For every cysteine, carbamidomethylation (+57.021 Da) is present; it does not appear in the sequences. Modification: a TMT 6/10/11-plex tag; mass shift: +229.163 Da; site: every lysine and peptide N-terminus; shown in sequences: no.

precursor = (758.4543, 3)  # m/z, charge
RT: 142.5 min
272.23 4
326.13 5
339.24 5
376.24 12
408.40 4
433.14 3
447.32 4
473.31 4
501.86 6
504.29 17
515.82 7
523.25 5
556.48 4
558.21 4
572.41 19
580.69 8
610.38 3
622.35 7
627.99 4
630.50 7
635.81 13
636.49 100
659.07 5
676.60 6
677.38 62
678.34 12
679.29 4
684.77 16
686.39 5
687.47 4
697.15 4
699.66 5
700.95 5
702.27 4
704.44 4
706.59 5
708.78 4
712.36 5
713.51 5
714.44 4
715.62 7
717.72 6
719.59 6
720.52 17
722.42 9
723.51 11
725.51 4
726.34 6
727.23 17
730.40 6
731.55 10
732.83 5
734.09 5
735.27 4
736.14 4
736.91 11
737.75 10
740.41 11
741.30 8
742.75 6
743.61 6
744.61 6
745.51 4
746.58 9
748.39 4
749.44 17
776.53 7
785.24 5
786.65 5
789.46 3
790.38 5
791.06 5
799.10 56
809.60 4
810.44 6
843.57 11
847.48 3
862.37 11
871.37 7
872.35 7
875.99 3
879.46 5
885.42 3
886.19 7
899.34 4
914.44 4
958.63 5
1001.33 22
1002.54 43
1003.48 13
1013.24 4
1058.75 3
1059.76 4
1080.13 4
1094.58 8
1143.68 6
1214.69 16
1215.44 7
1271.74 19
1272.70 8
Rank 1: KVETNLQPEVPGFK (confidence 0.99)
Modifications: only the fixed ones
Precursor error: +0.5 ppm
Intensity explained: 45%
Cleavages seen: 9 of 13
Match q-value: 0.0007
Source protein: Nucleolar protein 11 (Nol11, Q8BJW5)
Species: Mus musculus
Neutral mass: 2272.341 Da
Stretches of unproven order: K1-V2, E3-N5, P11-G12
Interpreted peaks: y(1) 376.24, y(2) 523.25, y(4) 677.38, y(5) 776.53, y(7) 1002.54, y(9)²⁺ 622.35, b(2) 686.39, b(6) 1143.68, b(6)²⁺ 572.41, b(7) 1271.74, b(7)²⁺ 636.49, b(8)²⁺ 684.77, b(9)²⁺ 749.44, b(10)²⁺ 799.10, b(9)-H2O²⁺ 740.41, y(4) iso1 678.34, y(7) iso1 1003.48, b(7) iso1 1272.70

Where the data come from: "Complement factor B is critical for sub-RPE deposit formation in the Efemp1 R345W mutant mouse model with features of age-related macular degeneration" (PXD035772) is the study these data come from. The sample material stems from Mus musculus. Enzyme: trypsin. MS instrument: Orbitrap Fusion Lumos | fragmentation: CID. Fragment tolerance: 0.5 m/z.